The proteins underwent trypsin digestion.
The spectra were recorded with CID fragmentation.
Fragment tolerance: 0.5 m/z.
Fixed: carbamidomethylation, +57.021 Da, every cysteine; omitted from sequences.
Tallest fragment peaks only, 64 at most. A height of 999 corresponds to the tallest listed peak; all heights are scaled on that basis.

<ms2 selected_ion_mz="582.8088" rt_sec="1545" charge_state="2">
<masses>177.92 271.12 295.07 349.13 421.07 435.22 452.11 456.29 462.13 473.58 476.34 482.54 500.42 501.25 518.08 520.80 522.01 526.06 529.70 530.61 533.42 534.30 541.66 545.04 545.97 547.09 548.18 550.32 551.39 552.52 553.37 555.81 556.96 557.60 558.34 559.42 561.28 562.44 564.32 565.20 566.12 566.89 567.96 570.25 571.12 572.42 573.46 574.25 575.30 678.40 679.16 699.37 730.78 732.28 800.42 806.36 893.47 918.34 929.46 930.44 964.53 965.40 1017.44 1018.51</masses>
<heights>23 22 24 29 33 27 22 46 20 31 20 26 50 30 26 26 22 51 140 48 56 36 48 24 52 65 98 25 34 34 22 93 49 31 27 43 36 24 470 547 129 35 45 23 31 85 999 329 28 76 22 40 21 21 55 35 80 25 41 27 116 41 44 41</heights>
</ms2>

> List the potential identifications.
#1 LSASQSEITTK	99%

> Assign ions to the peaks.
349.13  y_3
573.46  parent-H2O++
678.40  y_6
806.36  y_7
893.47  y_8
964.53  y_9
965.40  y_9 iso1

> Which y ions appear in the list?
y3, y6, y7, y8 and y9.